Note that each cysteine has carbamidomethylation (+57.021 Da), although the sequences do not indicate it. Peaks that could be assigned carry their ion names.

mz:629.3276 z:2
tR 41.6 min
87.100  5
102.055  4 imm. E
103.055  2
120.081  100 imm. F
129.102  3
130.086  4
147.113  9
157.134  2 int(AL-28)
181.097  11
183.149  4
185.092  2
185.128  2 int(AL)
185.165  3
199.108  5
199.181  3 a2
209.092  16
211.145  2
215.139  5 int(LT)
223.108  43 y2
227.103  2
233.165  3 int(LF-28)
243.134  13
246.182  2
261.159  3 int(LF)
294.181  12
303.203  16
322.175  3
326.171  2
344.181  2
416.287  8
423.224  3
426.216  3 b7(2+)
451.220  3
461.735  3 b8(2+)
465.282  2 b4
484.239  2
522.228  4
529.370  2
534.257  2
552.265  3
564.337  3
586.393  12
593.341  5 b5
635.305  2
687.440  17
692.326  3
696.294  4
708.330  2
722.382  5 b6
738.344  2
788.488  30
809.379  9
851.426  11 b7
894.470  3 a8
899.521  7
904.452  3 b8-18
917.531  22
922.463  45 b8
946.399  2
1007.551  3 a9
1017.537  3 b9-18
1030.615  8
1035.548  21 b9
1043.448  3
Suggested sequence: ILTHQEEALFG - 99%
PTMs: none
Intensity explained: 50%
Species: Synechocystis sp.
Further peaks fit a co-eluting peptide: EPIETTGLIGVK, charge 2, m/z 628.86; its peaks: y1 147.113, b2 227.103, y2 246.182, y3 303.203, y4 416.287, y5 529.370, y6 586.393, y7 687.440, y8 788.488, y9 917.531, y10 1030.615

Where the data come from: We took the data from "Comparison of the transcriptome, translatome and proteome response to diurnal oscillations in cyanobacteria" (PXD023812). Sample species: Synechocystis sp. PCC 6803 substr. GT-I. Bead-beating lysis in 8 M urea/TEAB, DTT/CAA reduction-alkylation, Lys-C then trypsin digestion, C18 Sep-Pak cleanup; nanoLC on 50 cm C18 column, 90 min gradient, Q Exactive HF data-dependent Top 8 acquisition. Sample details: strain: PCC 6803 substrain GT-I; material: cells; medium: BG-11; setting: turbidostat photobioreactor, artificial day-night light regime, 7% CO2. Digest: trypsin. Acquired on Q Exactive HF with HCD.